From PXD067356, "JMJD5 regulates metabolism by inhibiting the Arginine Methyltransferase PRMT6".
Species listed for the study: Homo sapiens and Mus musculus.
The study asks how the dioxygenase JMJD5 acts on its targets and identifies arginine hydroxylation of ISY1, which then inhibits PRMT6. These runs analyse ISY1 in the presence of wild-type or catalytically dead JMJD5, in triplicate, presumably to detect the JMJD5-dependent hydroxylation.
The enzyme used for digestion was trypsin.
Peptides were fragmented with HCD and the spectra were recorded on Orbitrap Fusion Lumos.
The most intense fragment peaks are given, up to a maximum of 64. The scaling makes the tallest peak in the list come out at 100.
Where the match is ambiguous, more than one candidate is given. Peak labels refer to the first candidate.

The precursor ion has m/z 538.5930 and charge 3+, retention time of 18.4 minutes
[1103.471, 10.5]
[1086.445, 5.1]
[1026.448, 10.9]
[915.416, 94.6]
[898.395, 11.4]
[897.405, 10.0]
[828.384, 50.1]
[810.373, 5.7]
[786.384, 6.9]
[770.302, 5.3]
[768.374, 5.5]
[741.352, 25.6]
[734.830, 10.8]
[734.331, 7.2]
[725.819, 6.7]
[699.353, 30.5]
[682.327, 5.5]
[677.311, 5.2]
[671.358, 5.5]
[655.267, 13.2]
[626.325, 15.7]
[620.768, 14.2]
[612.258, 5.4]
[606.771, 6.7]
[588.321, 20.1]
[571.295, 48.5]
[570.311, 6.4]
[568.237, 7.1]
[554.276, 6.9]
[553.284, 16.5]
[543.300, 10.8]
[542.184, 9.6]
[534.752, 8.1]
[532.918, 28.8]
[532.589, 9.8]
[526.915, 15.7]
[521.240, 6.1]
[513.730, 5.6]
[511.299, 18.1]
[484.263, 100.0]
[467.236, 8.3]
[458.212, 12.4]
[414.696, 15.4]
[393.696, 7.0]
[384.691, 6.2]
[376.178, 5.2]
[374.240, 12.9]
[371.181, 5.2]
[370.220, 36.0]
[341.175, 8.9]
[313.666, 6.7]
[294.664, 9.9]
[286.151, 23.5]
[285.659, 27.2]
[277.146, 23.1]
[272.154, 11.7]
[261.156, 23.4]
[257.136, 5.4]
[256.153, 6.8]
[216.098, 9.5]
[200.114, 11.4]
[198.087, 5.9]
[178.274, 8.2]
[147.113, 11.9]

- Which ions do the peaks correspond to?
  - 147.113: y1 +K
- 261.156: y2 +N
- 374.240: y3 +L
- 511.299: y4 +H
- 256.153: y4++
- 626.325: y5 +D
- 313.666: y5++
- 741.352: y6 +D
- 371.181: y6++
- 828.384: y7 +S
- 414.696: y7++
- 915.416: y8 +S
- 458.212: y8++
- 200.114: b1 +(+43.01)-R
- 257.136: b2 +G
- 370.220: b3 +L
- 484.263: b4 +N
- 571.295: b5 +S
- 286.151: b5++
- 699.353: b6 +Q
- 786.384: b7 +S
- 393.696: b7++
- 1103.471: b10 +SDD
- 620.768: b11++ +H
- 677.311: b12++ +L
- 734.331: b13++ +N
- 810.373: y7-H2O
- 897.405: y8-H2O
- 898.395: y8-NH3
- 1026.448: y9-NH3
- 513.730: y9-NH3++
- 467.236: b4-NH3
- 553.284: b5-H2O
- 277.146: b5-H2O++
- 682.327: b6-NH3
- 341.175: b6-H2O++
- 768.374: b7-H2O
- 384.691: b7-H2O++
- 1086.445: b10-NH3
- 612.258: b11-NH3++
- 725.819: b13-NH3++
- 543.300: a5
- 671.358: a6
- 532.589: precursor-H2O+++
- 532.918: precursor-NH3+++
- 198.087: SQ-H2O internal
- 216.098: SQ internal
- 734.830: b13++ isotope

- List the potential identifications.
  (+43.01)-RGLNSQSSDDHLNK - 90%

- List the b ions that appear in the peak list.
  b1, b2, b3, b4, b5, b6, b7, b10, b11, b12 and b13.

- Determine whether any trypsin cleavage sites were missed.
  Missed cleavage count: 1; located after R1.